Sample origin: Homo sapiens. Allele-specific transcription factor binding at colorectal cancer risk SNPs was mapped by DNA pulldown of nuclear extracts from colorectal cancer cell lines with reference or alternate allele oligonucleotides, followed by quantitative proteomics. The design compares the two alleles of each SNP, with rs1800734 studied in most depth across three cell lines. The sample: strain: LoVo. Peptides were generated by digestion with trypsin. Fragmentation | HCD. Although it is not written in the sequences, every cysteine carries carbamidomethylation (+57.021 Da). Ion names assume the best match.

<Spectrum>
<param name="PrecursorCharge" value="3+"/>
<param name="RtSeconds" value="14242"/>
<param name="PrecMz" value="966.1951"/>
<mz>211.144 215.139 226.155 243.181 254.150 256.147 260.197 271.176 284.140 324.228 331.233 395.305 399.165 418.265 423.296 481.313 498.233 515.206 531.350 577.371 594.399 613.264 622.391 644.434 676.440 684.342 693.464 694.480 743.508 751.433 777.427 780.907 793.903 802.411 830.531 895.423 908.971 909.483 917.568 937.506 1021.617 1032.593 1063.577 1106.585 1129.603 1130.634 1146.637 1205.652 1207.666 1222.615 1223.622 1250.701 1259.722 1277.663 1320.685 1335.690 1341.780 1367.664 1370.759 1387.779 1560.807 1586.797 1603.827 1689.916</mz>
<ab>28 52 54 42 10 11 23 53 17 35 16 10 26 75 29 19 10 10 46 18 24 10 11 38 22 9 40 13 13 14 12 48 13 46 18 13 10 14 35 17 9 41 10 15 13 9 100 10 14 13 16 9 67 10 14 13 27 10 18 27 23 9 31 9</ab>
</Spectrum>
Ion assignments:
- 260.197: y2
- 331.233: y3
- 418.265: y4
- 531.350: y5
- 644.434: y6
- 743.508: y7
- 830.531: y8
- 917.568: y9
- 1032.593: y10
- 1146.637: y11
- 1259.722: y12
- 1387.779: y13
- 1689.916: y16
- 271.176: b2
- 481.313: b4
- 594.399: b5
- 693.464: b6
- 1207.666: b11
- 1129.603: y11-NH3
- 1370.759: y13-NH3
- 254.150: b2-NH3
- 577.371: b5-NH3
- 676.440: b6-NH3
- 1277.663: b12-NH3
- 243.181: a2
- 211.144: internal-PI
- 324.228: internal-PIL
- 423.296: internal-VPIL
- 622.391: internal-PILVAQ
Top hit: [Carbamyl]-KVPILVAQEGESSQQLNDSSVIISALK
Estimated probability: 0.99
Precursor mass error: +2.8 ppm
Bond coverage: 17 of 26
From protein: Prostaglandin E synthase 2 (PTGES2, Q9H7Z7)
Protein positions: 147-173
Precursor neutral mass: 2895.563 Da
Order not shown by the fragments: K1-V2, P3-I4, A7-E11, S12-Q14, L26-K27